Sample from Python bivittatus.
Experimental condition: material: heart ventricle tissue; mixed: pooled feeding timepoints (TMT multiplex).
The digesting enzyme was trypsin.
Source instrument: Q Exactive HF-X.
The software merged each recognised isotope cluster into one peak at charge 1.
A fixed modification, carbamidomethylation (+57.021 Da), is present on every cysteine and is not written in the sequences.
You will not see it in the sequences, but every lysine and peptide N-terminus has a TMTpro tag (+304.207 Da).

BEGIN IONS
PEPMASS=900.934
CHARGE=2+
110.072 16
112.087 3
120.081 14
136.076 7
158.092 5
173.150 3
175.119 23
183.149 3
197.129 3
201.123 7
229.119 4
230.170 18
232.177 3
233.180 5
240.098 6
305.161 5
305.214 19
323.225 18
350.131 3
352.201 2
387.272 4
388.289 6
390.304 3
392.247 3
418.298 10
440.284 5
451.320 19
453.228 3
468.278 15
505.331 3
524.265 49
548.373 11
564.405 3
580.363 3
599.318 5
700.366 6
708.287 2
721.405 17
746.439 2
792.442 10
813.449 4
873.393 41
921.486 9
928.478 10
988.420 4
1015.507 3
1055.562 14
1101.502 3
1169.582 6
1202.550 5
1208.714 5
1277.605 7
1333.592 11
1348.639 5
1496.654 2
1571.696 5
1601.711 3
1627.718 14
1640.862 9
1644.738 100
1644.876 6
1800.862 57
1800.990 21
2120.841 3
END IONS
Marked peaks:
112.087  Imm-R-17
120.081  Imm-F
136.076  Imm-Y
158.092  y1-17
175.119  y1
305.161  y2-17
305.214  tag ion
440.284  a1
453.228  y3
468.278  b1
524.265  y4
599.318  b2
700.366  b3
813.449  b4
873.393  y7
928.478  b5
988.420  y8
1015.507  b6
1101.502  y9
1202.550  y10
1277.605  b8
1333.592  y11
1348.639  b9
1800.862  parent
Proposed peptide: YMTLDSFDAMFR [near certain]
Chemical formula: C75[13C]7H122N16[15N]2O23S2
Monoisotopic mass: 1799.8547 Da
Bonds covered: 9 of 11
Protein: Cytoplasmic FMR1-interacting protein (CYFIP1, A0A9F2R9E5)
Position in protein: 815-826
Protein's organism: Python bivittatus